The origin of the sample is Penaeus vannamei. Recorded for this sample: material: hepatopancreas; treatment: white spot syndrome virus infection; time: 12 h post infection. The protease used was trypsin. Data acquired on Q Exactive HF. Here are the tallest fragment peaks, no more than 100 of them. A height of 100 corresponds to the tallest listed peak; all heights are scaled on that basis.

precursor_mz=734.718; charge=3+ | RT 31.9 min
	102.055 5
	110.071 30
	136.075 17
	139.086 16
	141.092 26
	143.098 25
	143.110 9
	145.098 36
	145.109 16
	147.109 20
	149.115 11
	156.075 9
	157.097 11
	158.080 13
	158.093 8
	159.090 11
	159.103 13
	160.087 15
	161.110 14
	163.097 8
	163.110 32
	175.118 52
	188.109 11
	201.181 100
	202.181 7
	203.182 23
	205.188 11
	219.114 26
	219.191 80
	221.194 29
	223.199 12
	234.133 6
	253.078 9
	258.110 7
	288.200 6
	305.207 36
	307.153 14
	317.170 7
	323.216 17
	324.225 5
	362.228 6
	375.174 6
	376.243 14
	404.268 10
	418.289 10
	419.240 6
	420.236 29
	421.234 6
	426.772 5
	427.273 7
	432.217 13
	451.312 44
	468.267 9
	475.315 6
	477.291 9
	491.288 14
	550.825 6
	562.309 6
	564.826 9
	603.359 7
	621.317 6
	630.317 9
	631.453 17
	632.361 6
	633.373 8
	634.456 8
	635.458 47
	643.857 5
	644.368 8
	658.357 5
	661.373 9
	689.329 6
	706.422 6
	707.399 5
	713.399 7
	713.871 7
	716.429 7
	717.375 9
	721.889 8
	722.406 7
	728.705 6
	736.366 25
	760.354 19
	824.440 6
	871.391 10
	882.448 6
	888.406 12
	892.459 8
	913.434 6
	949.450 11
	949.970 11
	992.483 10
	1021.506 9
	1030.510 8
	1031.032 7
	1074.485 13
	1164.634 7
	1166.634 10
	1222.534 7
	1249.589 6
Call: [+304.2054]-DK[+304.2054]EFWQAQEQER, probability 0.99
Mods: an iTRAQ 8-plex tag on the N-terminus and an iTRAQ 8-plex tag on K2 | Formula: C83[13C]14H148N26[15N]2O30 | Theoretical neutral mass: 2201.1327 Da | Matched intensity: 15% | Cleavages seen: 8 of 11 | Protein match: Eukaryotic translation initiation factor 3 subunit A (C7M84_012979, A0A423SX84) | Residues: 63-74 | Species: Penaeus vannamei | Precursor neutral mass: 2201.132 Da | Residues whose order the peaks leave open: A7-E9, Q10-E11
Identified fragments: [(102.055, "imm. E"), (158.093, "y1-17"), (159.090, "imm. W"), (175.118, "y1"), (420.236, "b1"), (426.772, "b2^2"), (432.217, "y3"), (491.288, "b3^2"), (564.826, "b4^2"), (721.889, "b6^2"), (728.705, "precursor-18^3"), (760.354, "y6"), (871.391, "y7-17"), (888.406, "y7"), (1074.485, "y8")]